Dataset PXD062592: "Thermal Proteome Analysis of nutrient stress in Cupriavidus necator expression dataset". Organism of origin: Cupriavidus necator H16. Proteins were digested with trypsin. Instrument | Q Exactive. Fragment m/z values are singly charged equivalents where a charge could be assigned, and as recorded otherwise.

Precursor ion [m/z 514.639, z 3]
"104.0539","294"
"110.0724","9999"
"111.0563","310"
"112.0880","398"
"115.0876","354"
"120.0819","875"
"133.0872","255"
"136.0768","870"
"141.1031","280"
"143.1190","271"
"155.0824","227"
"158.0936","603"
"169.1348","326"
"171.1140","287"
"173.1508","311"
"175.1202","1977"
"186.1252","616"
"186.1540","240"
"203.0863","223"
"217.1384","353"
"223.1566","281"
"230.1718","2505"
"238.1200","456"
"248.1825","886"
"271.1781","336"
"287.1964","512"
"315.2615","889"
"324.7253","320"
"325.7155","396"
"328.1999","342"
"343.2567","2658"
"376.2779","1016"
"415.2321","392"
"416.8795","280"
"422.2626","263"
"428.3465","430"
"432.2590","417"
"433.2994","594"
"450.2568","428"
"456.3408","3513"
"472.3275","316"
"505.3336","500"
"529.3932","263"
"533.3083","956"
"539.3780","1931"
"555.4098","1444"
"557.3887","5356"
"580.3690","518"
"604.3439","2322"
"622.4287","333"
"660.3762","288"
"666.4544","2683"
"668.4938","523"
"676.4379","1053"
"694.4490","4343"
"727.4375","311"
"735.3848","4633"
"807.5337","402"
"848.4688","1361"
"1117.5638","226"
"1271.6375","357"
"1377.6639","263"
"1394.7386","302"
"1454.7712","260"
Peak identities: y(1) +R (175.1202) | y(4) +SGL (432.2590) | y(5) +T (533.3083) | y(6) +A (604.3439) | y(7) +M (735.3848) | y(8) +I (848.4688) | b(1) +[TMT6plex]-L (343.2567) | b(2) +I (456.3408) | b(3) +T (557.3887) | b(4) +H (694.4490) | b(5) +I (807.5337) | y(1)-NH3 (158.0936) | y(2)-NH3 (271.1781) | y(3)-NH3 (328.1999) | y(4)-NH3 (415.2321) | b(3)-H2O (539.3780) | b(4)-H2O (676.4379) | a(1) (315.2615) | a(2) (428.3465) | a(3) (529.3932) | a(4) (666.4544) | int GL-CO (143.1190) | int GL (171.1140) | int MA (203.0863) | Imm-M (104.0539) | Imm-H (110.0724) | Imm-R-NH3 (112.0880) | intact tag (230.1718)
Proposed sequence: [TMT6plex]-LITHIMATSGLR
Assignment confidence: confident
Mods: a TMT 6/10/11-plex tag on the N-terminus | Monoisotopic mass: 1540.8962 Da | Matched intensity: 76% | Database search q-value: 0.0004 | Source protein: Cyanophycin synthetase (cphA, Q0KDK0) | Protein's organism: Cupriavidus necator | Order not fixed by the main ion series: S9-L11